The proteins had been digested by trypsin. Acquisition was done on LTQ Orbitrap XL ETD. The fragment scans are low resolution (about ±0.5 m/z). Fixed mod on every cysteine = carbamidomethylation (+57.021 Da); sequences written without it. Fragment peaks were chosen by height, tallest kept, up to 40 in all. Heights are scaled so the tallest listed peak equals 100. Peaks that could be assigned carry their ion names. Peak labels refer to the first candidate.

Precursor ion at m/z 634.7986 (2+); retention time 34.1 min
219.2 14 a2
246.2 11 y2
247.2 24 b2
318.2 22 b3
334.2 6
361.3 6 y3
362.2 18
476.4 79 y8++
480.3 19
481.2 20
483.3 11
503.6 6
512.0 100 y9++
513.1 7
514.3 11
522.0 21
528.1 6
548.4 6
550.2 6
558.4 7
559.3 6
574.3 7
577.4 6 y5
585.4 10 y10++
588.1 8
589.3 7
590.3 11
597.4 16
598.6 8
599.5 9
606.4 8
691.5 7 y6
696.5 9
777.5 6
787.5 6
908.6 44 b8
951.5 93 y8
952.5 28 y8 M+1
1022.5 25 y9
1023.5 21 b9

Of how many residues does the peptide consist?
11 residues.

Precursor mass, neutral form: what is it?
It comes to 1267.583 Da, via (m/z − 1.00728) × 2.

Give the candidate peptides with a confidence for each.
#1 VFAPYNSEDAR - secure